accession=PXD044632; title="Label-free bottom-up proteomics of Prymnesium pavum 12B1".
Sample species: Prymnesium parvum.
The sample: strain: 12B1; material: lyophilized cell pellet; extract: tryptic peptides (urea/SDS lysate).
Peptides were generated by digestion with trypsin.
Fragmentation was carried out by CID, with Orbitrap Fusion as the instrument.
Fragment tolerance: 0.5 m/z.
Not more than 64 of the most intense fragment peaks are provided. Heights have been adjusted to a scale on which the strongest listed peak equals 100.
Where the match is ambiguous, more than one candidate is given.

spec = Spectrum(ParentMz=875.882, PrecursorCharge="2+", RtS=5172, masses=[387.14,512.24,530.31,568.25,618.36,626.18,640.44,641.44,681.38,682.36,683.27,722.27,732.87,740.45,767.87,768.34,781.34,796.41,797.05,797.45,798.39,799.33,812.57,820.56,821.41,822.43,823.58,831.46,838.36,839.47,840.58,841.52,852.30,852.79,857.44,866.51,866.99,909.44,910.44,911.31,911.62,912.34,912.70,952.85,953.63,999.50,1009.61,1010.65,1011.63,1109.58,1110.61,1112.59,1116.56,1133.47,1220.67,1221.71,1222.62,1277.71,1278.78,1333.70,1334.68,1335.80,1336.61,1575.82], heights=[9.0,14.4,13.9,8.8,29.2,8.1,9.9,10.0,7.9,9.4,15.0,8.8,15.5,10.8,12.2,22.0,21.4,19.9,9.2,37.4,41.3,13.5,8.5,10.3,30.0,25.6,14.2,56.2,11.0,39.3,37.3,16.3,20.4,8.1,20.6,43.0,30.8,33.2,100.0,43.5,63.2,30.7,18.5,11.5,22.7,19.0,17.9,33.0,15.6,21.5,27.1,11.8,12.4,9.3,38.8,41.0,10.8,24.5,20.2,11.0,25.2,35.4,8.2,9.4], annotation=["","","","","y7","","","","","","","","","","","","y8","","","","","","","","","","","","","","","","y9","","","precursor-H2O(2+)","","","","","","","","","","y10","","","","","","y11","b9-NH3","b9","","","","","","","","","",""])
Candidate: GFNC[+57.0215]C[+57.0215]LFAYGQTGAGK, 90%
Mods: carbamidomethylation on C4 and carbamidomethylation on C5
Formula: C76H111N21O23S2
Calculated monoisotopic mass: 1749.7603 Da
Intensity explained: 12%
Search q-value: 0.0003
From protein: Kinesin motor domain-containing protein (AB1Y20_009661, A0AB34K2N5)
Position in protein: 127-142
Organism: Prymnesium parvum
Order not shown by the fragments: G1-C5, G10-K16